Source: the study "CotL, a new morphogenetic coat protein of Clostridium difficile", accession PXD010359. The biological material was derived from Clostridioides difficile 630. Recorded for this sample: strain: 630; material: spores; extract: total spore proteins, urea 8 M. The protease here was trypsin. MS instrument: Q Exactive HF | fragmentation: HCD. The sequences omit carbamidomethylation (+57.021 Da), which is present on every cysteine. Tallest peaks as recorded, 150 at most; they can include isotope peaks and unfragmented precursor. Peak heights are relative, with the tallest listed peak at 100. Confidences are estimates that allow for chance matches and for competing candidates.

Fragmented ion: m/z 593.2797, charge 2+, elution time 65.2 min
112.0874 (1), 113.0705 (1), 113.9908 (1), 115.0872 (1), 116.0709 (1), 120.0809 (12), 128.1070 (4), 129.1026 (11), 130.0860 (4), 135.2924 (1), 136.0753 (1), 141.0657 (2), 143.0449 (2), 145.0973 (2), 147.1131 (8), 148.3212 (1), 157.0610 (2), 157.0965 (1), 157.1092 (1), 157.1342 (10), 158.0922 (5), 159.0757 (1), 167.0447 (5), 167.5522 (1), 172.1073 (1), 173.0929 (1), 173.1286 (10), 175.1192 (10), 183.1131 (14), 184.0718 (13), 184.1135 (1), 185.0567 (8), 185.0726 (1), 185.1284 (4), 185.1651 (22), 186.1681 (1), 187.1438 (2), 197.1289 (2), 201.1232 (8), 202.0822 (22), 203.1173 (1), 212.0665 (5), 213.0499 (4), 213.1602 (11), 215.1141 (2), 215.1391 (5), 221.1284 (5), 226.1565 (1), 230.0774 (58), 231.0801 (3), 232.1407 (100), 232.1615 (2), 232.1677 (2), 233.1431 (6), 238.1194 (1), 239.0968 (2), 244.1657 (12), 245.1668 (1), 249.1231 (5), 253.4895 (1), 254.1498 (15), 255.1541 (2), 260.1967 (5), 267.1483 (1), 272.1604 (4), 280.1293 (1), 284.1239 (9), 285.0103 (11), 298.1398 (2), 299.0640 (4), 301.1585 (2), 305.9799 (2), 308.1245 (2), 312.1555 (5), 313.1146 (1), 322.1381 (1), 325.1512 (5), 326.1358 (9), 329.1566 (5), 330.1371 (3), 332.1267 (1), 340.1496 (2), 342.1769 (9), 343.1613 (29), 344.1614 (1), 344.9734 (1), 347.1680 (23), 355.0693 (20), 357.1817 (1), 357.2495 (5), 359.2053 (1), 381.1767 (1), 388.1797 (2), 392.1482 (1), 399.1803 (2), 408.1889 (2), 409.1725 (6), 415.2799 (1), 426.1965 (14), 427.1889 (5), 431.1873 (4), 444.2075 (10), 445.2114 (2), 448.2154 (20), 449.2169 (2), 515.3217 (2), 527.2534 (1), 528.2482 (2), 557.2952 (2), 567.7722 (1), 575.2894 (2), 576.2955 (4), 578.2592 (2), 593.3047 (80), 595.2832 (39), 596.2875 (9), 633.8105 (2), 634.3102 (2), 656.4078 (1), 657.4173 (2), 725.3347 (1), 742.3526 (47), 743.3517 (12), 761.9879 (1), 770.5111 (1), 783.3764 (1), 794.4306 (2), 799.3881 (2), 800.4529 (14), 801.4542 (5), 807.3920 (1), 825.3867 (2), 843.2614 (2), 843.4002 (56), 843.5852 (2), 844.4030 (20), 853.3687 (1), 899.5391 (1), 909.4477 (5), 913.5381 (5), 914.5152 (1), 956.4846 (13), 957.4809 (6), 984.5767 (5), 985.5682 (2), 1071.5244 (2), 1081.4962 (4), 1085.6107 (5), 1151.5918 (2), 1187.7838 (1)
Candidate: NDLTFFTN[Deamidated]GR, near certain, 99%
Protein: Tetracycline resistance protein Tn5397 (tetM, Q188V1)
Residues: 591-600
Neutral mass: 1184.545 Da
Order not fixed by the main ion series: N1-D2
Peak assignments: y2 at 232.1407; b2 at 230.0774; y7 at 843.4002; y6 at 742.3526; y5 at 595.2832; b3 at 343.1613; y3 at 347.1680; a2 at 202.0822; y4 at 448.2154; y7 13C at 844.4030; b4-H2O at 426.1965; y8 at 956.4846; y6 13C at 743.3517; imm. F at 120.0809; y1 at 175.1192; b4 at 444.2075; y5 13C at 596.2875; b3-NH3 at 326.1358; y8 13C at 957.4809; y2 13C at 233.1431; TF internal at 249.1231; LT internal at 215.1391; b2-H2O at 212.0665; y3-H2O at 329.1566; b3-H2O at 325.1512; y1-NH3 at 158.0922; TF-CO internal at 221.1284; y4-NH3 at 431.1873; b2-NH3 at 213.0499; y3-NH3 at 330.1371; b2 13C at 231.0801; y5-NH3 at 578.2592; LT-CO internal at 187.1438; LT-H2O internal at 197.1289; y2-NH3 at 215.1141; y4 13C at 449.2169; b4 13C at 445.2114; y7-H2O at 825.3867; y9-H2O 2+ at 527.2534; b3 13C at 344.1614; y1-H2O at 157.1092; imm. R-NH3 at 112.0874